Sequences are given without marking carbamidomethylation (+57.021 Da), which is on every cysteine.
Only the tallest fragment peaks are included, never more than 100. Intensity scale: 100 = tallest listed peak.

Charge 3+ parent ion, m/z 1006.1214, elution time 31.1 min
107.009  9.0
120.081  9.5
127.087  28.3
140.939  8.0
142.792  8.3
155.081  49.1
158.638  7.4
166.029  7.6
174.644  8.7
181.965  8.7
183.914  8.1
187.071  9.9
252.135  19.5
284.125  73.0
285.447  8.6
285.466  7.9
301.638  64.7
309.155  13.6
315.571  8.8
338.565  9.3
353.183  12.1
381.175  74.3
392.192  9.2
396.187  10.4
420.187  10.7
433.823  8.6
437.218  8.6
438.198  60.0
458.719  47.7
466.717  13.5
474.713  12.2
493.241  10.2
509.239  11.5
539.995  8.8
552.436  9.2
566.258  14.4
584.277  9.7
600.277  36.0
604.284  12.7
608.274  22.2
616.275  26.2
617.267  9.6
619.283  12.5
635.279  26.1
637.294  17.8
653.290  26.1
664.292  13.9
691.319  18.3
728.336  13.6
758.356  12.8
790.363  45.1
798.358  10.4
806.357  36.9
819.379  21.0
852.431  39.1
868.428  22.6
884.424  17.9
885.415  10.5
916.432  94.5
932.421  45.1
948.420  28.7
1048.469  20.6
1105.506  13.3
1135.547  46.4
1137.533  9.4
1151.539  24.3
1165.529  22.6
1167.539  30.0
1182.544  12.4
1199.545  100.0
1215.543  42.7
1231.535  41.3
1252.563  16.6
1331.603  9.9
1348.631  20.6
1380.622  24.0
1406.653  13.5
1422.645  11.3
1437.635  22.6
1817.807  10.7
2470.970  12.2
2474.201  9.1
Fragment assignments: 604.28 = y6 | 691.32 = y7 | 819.38 = y9 | 916.43 = y10 | 458.72 = y10++ | 1199.55 = y13 | 600.28 = y13++ | 790.36 = y17++ | 1182.54 = y25++ | 155.08 = b2 | 252.14 = b3 | 309.16 = b4 | 509.24 = b6 | 566.26 = b7 | 653.29 = b8 | 1048.47 = b12 | 1105.51 = b13 | 1252.56 = b14 | 1380.62 = b15 | 1437.64 = b16 | 1817.81 = b20 | 852.43 = y10-CH4SO | 1135.55 = y13-CH4SO | 1422.65 = y31-H2O++ | 635.28 = b8-H2O | 127.09 = a2 | 284.13 = internal PGE | 381.18 = internal PPGE | 396.19 = internal P(ox)GPQ | 438.20 = internal PGEPG | 120.08 = immonium F
Proposed peptide: GPPGP(ox)SGSP(ox)GPQGFQGPPGEPGEPGASGAM(ox)GPR
Probability correct: 65%
Other possibilities: other (prob. 35%)

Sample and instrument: In terms of species, the sample is from Xenopus laevis. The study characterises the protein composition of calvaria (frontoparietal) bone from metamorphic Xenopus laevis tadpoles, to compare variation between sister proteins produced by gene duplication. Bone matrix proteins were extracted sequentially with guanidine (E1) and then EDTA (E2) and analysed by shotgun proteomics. Protease for the digest: trypsin. Spectra were recorded on Q Exactive HF-X using HCD fragmentation.